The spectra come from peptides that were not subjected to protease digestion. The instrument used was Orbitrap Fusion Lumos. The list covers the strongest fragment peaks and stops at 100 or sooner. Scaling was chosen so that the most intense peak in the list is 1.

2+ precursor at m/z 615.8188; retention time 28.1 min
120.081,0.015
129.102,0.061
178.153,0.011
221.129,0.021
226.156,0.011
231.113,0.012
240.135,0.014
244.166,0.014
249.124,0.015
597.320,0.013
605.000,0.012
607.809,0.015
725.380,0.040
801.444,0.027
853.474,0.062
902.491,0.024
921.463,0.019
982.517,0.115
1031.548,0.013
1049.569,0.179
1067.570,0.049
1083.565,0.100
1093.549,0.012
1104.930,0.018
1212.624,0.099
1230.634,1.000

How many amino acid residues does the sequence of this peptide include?
9 residues long.

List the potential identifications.
FTEKQRMKY (99%)

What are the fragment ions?
120.081 → Imm-F
221.129 → a(2)+
231.113 → b(2)-H2O+
249.124 → b(2)+
597.320 → y(4)+
725.380 → y(5)+
853.474 → y(6)+
921.463 → b(7)+
982.517 → y(7)+
1031.548 → b(8)-H2O+
1049.569 → b(8)+
1083.565 → y(8)+
1230.634 → precursor+

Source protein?
Ankyrin repeat domain-containing protein 18A (ANKRD18A, Q8IVF6), residues 927 to 935.

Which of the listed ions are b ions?
b2, b7 and b8.